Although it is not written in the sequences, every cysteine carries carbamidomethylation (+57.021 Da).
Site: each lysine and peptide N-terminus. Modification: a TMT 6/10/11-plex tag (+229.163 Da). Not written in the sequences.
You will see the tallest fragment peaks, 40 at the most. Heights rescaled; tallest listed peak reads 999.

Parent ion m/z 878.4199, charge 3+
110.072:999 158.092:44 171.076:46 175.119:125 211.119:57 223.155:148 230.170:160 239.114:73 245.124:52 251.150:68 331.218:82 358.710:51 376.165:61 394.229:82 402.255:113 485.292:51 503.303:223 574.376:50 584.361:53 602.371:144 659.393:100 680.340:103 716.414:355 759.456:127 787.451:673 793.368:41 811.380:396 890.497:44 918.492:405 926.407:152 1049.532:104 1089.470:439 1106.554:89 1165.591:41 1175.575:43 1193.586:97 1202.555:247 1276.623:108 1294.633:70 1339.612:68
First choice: TATVGGAMMGSTHIYDMSTVMSR (confidence 0.99)
Formula: C106[13C]4H182N29[15N]O36S4
Calculated mass: 2632.2320 Da
From protein: Splicing factor 3B subunit 2 (SF3B2, Q13435)
Residues: 792-814
Organism: Homo sapiens
Neutral mass: 2632.238 Da
Residues whose order the peaks leave open: S18-S22
Fragment ions: 110.072 is H immonium, 787.451 is b7, 1089.470 is y9, 918.492 is b8, 811.380 is y7, 716.414 is b6, 1202.555 is y10, 503.303 is b3, 230.170 is whole tag, 926.407 is y8, 223.155 is internal HI-CO, 602.371 is b4, 759.456 is a7, 175.119 is y1, 402.255 is b2, 1276.623 is b12-H2O, 1049.532 is b9, 680.340 is y6, 659.393 is b5, 1193.586 is b11, 1106.554 is b10, 331.218 is b1, 239.114 is internal TH, 1294.633 is b12, 1339.612 is y11, 251.150 is internal HI, 376.165 is y3-NH3, 211.119 is internal TH-CO, 584.361 is b4-H2O, 245.124 is y2-NH3, 485.292 is b3-H2O, 574.376 is a4, 158.092 is y1-NH3, 890.497 is a8, 1175.575 is b11-H2O, 1165.591 is a11, 793.368 is y7-H2O

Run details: Sample: Homo sapiens. Experimental condition: run type: fraction series; material: cells; fraction: 8. The protease here was trypsin. For these measurements the instrument was Q Exactive HF and fragmentation was done by HCD.